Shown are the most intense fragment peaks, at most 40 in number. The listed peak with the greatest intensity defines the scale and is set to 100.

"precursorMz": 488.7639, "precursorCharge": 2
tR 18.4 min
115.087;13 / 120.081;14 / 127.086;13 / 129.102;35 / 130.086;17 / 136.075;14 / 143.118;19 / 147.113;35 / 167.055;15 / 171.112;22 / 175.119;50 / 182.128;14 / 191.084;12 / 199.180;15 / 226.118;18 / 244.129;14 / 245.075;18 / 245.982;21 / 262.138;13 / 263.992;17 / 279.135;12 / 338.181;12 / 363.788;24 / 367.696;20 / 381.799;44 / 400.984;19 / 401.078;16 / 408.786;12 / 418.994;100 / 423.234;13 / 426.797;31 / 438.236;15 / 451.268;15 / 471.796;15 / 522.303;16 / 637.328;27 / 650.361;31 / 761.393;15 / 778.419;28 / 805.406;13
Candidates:
1) TPQQVTFR - 0.99
Modified residues: none
Chemical formula: C43H69N13O13
Monoisotopic mass: 975.5138 Da
Mass error: -0.5 ppm
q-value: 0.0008
Precursor neutral mass: 975.513 Da
Order not fixed by the main ion series: T6-F7
Fragment annotation: 120.081 (Imm-F); 171.112 (a2); 175.119 (y1); 423.234 (y3); 438.236 (y7^2+); 522.303 (y4); 637.328 (b6-H2O); 650.361 (y5); 761.393 (y6-NH3); 778.419 (y6)

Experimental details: Enzyme: trypsin. Instrument = Q Exactive; fragmentation = HCD.